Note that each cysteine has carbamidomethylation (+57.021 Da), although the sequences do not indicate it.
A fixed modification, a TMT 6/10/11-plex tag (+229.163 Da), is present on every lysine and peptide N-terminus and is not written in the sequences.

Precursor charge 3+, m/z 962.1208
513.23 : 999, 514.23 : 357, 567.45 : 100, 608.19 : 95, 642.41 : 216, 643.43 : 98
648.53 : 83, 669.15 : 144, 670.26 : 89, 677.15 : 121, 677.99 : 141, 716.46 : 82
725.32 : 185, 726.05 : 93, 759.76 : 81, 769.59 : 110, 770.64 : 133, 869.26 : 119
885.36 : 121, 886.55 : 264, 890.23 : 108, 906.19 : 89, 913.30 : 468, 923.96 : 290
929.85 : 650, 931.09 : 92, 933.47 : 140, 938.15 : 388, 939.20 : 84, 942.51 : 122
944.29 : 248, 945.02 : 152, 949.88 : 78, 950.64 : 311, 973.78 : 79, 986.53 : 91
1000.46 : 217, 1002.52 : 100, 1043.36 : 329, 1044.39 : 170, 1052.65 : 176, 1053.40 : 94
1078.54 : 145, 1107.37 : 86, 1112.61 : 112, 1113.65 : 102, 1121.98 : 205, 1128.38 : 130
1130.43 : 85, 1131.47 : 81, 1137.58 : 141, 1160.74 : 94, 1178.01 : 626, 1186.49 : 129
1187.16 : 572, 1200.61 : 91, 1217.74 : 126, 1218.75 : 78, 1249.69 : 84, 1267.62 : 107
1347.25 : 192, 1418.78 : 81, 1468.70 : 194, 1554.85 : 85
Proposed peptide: TNS(ph)PDLDSQSLSLSSGTDQEPLQR (0.90) / T(ph)NSPDLDSQSLSLSSGTDQEPLQR (0.10)
Too few site-determining ions to place the modification firmly.
Chemical formula: C112[13C]4H192N32[15N]O50P | Monoisotopic mass: 2883.3338 Da | Share of listed intensity explained: 38% | Residues the ladder does not order: T1-Q9, S10-S12, P21-R24
Ions assigned (first sequence): y4 = 513.23, y4 isotope = 514.23, y5 = 642.41, y5 isotope = 643.43, y6 = 770.64, y7 = 885.36, p-H3PO4^3+ = 929.85, b16^2+ = 949.88, y8 = 986.53, b17^2+ = 1000.46, y9 = 1043.36, y9 isotope = 1044.39, y10-H2O = 1112.61, b19^2+ = 1121.98, y10 = 1130.43, b20^2+ or b21-H3PO4^2+ = 1186.49, y11-NH3 = 1200.61, y11 = 1217.74, y11 isotope = 1218.75, b9 = 1267.62, b12 = 1554.85

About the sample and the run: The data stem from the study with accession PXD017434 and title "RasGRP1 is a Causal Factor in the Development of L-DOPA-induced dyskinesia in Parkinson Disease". Sample species: Mus musculus. Conditions of this sample: material: striatum; treatment: L-DOPA; extract: phosphopeptide enrichment (Fe-NTA). The proteins underwent trypsin digestion. MS/MS on Orbitrap Fusion, fragmentation by CID. Expect fragment mass errors of up to 0.5 m/z.